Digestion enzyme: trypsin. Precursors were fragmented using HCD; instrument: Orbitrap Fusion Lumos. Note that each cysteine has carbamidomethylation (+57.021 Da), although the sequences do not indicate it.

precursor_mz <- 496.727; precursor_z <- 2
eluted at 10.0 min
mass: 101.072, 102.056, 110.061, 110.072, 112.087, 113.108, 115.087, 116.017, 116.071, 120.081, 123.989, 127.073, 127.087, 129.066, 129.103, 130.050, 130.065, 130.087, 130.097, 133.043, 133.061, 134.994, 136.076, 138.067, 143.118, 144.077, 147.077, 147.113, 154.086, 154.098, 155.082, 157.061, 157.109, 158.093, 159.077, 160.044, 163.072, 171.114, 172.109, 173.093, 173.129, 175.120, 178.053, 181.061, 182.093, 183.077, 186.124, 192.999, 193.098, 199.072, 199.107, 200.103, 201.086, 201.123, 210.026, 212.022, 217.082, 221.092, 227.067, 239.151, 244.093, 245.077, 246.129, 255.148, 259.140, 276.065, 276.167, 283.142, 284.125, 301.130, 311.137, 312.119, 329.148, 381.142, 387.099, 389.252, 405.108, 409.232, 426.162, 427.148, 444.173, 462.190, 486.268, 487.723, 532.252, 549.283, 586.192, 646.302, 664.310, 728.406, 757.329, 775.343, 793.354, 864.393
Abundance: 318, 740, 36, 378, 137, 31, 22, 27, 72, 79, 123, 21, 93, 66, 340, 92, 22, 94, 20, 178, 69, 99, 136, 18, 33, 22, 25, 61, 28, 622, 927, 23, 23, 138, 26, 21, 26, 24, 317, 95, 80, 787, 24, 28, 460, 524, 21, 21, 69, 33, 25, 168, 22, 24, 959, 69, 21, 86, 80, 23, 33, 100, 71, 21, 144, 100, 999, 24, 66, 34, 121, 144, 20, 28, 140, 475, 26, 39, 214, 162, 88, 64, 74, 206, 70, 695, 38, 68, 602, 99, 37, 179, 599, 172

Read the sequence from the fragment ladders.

Charge 2+ and m/z 496.727 put the neutral mass of the precursor at 991.439 Da.

y series (read from the C-terminus; start 19.018, water plus a proton):
y1 175.120: +156.102 = R
y2 276.167: +101.047 = T
y3 389.252: +113.085 = L/I
y4 549.283: +160.031 = C(+57.02)
y5 664.310: +115.027 = D
y6 793.354: +129.044 = E
y7 864.393: +71.039 = A
Step from the final y ion to the whole peptide (MH+): 128.05 = Q

b-ion series, N-terminus onward, starting at 1.007 (a proton):
b2 200.103: +199.096 = perhaps A + Q (order unknown)
b3 329.148: +129.045 = E
b4 444.173: +115.025 = D

QAEDCITR is the matched peptide, and its calculated mass is 991.439 Da. Caveat: nothing in these steps tells L from I.

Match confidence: 0.99
Interpreted peaks:
- a1, 101.072
- imm(E), 102.056
- imm(R-NH3), 112.087
- imm(C(cam)), 133.043
- y1-H2O, 157.109
- y1-NH3, 158.093
- a2, 172.109
- internal-AE-CO, 173.093
- y1, 175.120
- b2-H2O, 182.093
- b2-NH3, 183.077
- b2, 200.103
- internal-AE, 201.086
- internal-ED-CO, 217.082
- internal-ED-H2O, 227.067
- internal-ED, 245.077
- y2-NH3, 259.140
- internal-DC, 276.065
- y2, 276.167
- b3-H2O, 311.137
- b3-NH3, 312.119
- b3, 329.148
- internal-EDC-H2O, 387.099
- y3, 389.252
- internal-EDC, 405.108
- b4-H2O, 426.162
- b4-NH3, 427.148
- b4, 444.173
- precursor-H2O(2+), 487.723
- y4-NH3, 532.252
- y4, 549.283
- b5-H2O, 586.192
- y5-H2O, 646.302
- y5, 664.310
- y6-H2O, 775.343
- y6, 793.354
- y7, 864.393